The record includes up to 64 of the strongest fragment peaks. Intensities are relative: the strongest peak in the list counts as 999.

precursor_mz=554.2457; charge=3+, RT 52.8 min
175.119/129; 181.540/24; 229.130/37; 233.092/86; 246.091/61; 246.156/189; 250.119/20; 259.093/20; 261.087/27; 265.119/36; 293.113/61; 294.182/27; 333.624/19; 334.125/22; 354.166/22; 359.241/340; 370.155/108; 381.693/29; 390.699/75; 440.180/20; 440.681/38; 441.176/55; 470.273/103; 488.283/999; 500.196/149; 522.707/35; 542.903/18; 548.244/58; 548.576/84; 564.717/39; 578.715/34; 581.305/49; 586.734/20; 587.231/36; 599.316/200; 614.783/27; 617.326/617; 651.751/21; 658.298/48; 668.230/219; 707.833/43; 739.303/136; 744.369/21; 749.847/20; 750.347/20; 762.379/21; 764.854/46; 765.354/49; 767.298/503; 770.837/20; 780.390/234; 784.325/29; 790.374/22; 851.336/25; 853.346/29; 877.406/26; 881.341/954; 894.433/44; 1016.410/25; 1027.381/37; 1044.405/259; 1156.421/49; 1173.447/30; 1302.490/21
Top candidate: MNVSPDVNYEELAR + an aluminium ion in place of three protons (+23.958 Da) (site open) (fairly confident)
Protein: 26S proteasome regulatory subunit 6A (PSMC3, P17980)
Protein positions: 373-386
Taxon: Homo sapiens
Neutral mass: 1659.715 Da
Peak identities: 175.12: y1, 229.13: y2-17, 246.09: b2, 246.16: y2, 259.09: EE internal, 265.12: YE-28 internal, 293.11: YE internal, 359.24: y3, 381.69: y6-18^2+, 390.70: y6^2+, 470.27: y4-18, 488.28: y4, 548.24: p-18^3+, 548.58: p-17^3+, 599.32: y5-18, 617.33: y5, 668.23: b6, 739.30: a7, 762.38: y6-18, 767.30: b7, 780.39: y6, 853.35: a8, 877.41: y7-17, 881.34: b8, 894.43: y7, 1016.41: a9, 1027.38: b9-17, 1044.41: b9, 1156.42: b10-17, 1173.45: b10, 1302.49: b11

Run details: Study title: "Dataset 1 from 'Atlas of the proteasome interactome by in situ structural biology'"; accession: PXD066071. Organism: Homo sapiens. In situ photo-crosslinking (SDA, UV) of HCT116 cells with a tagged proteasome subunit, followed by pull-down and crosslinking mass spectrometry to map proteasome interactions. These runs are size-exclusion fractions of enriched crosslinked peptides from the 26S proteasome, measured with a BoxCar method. Experimental condition: treatment: in situ SDA crosslinking with UV; fraction: SEC fraction 9. Proteins were digested with trypsin. Instrument of acquisition: Orbitrap Eclipse.